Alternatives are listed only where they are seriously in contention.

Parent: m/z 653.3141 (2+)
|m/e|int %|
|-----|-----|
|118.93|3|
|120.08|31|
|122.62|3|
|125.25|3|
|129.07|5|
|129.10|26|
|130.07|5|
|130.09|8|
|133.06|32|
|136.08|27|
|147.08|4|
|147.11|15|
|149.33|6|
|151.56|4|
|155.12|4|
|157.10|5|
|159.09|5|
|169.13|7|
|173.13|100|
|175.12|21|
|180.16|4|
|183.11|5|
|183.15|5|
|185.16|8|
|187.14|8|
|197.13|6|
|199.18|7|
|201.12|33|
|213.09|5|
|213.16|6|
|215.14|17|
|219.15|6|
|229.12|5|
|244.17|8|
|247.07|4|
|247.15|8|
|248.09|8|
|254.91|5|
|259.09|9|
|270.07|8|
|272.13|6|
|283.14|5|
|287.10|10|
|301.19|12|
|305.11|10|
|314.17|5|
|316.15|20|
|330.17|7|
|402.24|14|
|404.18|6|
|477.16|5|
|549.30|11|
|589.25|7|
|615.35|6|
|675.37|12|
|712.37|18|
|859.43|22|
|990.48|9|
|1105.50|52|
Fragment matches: imm. F = 120.08, y1-H2O = 129.10, y1-NH3 = 130.09, imm. Y = 136.08, y1 = 147.11, a2 = 173.13, b2-H2O = 183.11, b2 = 201.12, y2 = 244.17, internal-DM = 247.07, y3 = 301.19, b3 = 316.15, y4 = 402.24, y5 = 549.30, internal-MFYF = 589.25, y6 = 712.37, y7 = 859.43, y8 = 990.48, y9 = 1105.50
What it could be:
- TVDMFYFTGPK [99%]
Modified residues: none | Elemental formula: C62H88N12O17S | Calculated monoisotopic mass: 1304.6111 Da | Error: +1.9 ppm | Share of listed intensity explained: 59% | Bond coverage: 9 of 10 | Residues whose order the peaks leave open: T1-V2

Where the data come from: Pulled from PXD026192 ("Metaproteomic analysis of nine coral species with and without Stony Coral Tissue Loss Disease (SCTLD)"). Recorded for this sample: organism: Pseudodiploria strigosa; material: coral nubbin (tissue with skeleton). enzyme=trypsin. Acquisition was done on Orbitrap Fusion Lumos.